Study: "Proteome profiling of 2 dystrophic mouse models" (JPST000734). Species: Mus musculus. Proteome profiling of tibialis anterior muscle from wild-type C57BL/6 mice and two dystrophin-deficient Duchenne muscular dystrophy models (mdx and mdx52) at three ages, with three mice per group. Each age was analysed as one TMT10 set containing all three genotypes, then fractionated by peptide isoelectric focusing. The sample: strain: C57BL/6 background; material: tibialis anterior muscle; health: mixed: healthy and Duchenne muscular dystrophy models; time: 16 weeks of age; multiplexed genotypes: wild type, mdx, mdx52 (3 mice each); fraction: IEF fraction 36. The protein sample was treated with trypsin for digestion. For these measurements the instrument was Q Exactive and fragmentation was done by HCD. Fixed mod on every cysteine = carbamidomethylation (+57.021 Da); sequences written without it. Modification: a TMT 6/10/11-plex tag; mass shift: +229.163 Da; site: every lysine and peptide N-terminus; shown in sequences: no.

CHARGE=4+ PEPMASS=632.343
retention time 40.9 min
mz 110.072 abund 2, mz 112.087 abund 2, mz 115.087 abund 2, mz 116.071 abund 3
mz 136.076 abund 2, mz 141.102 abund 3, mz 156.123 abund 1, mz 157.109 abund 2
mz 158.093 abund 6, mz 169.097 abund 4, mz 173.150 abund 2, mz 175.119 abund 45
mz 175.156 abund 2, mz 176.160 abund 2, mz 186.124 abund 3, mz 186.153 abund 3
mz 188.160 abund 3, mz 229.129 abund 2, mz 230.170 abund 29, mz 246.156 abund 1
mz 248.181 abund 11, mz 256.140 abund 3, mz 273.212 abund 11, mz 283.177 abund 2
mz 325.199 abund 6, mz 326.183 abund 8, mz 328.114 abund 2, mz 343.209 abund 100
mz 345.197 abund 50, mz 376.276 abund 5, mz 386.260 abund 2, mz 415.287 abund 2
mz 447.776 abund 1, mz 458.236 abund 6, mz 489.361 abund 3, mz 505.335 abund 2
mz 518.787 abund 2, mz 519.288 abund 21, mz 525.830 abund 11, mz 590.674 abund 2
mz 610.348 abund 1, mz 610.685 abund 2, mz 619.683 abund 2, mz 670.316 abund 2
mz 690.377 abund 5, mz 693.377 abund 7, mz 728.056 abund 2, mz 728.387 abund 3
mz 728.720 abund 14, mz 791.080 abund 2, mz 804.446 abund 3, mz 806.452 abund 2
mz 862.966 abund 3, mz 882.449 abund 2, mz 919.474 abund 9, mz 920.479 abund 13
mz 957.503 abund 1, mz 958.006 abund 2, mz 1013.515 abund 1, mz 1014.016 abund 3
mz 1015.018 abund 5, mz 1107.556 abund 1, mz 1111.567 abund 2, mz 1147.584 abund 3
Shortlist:
1. N(+0.98)GKYDLDFKSPDDPAR [high]
Modified residues: deamidation on N1 | Formula: C104[13C]12H179N24[15N]3O35 | Share of listed intensity explained: 72% | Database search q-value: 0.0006 | Neutral mass: 2525.343 Da | Order not shown by the fragments: G2-D5, L6-K9, P11-D12
Identified fragments:
112.087 → Imm-R-NH3
136.076 → Imm-Y
141.102 → PA-CO internal
157.109 → y1-H2O
158.093 → y1-NH3
169.097 → PA internal
175.119 → y1
229.129 → y2-NH3
230.170 → cleaved tag
246.156 → y2
325.199 → y3-H2O
326.183 → y3-NH3
328.114 → PDD internal
343.209 → y3
345.197 → b1
415.287 → GK internal
458.236 → y4
505.335 → FK internal
519.288 → b5 2+
590.674 → b9 3+
619.683 → b10 3+
670.316 → y6
690.377 → b12 3+
693.377 → GKYD internal
728.056 → y15 3+
728.387 → y15 3+ 13C
728.720 → b13 3+